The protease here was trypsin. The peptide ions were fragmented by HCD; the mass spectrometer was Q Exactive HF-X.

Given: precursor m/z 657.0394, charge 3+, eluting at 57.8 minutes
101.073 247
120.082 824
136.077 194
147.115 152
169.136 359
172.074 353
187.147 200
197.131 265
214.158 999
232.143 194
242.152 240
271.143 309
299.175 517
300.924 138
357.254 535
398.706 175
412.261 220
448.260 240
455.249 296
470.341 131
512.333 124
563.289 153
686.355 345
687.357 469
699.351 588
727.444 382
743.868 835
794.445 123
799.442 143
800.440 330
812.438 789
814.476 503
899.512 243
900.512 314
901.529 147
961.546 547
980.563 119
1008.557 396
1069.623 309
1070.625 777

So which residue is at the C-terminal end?
Residue: lysine (K).

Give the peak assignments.
147.115: y1 +K
357.254: y3 +PL
470.341: y4 +L
727.444: y7 +GAE
814.476: y8 +S
961.546: y9 +F
699.351: b6
812.438: b7 +I
455.249: b8++ +P
1008.557: b9 +V
980.563: a9
120.082: Imm-F

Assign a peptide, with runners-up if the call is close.
EANRLDIPVFSGAELPLK (very strong, 99%)

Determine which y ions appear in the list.
y1, y3, y4, y7, y8 and y9.

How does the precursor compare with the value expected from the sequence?
Against the calculated m/z of 657.0300, the error is +14.4 ppm.

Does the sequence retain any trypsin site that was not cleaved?
n = 1; after R4.